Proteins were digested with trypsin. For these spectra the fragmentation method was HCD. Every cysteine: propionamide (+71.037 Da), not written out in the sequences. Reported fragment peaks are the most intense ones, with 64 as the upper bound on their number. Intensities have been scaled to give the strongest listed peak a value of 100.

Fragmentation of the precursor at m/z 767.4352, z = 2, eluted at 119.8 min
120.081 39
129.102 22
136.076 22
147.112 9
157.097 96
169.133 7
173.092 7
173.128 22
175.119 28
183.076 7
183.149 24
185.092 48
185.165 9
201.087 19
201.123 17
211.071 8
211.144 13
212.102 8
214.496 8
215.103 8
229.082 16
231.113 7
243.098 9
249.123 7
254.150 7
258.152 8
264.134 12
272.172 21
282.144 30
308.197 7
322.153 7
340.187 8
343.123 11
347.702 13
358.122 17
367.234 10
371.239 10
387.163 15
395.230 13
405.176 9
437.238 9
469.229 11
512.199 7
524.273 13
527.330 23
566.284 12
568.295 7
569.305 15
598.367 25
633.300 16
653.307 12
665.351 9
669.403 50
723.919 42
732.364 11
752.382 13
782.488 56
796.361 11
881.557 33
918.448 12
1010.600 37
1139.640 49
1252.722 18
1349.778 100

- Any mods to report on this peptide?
  Nope.

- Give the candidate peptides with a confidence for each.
  SPPIEEVIAAGVVPR 99%

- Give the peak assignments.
  - a2+, 157.10
- y1+, 175.12
- PI-CO internal, 183.15
- b2+, 185.09
- PI internal, 211.14
- a3+, 254.15
- b3-H2O+, 264.13
- y2+, 272.17
- b3+, 282.14
- PPI internal, 308.20
- PIE internal, 340.19
- a4+, 367.23
- y3+, 371.24
- b4+, 395.23
- PPIE internal, 437.24
- PIEE internal, 469.23
- b5+, 524.27
- y5+, 527.33
- PPIEE internal, 566.28
- PIEEV internal, 568.30
- y6+, 598.37
- b6+, 653.31
- PPIEEV internal, 665.35
- y7+, 669.40
- y14++, 723.92
- b7+, 752.38
- y8+, 782.49
- y9+, 881.56
- y10+, 1010.60
- y11+, 1139.64
- y12+, 1252.72
- y13+, 1349.78

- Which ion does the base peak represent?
  m/z 1349.778 is assigned as y13+, that is, the last 13 residues (PIEEVIAAGVVPR), charge 1+.

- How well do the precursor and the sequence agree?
  By calculation the m/z is 767.4354, which means an error of -0.3 ppm.

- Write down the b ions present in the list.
  b2, b3, b4, b5, b6 and b7.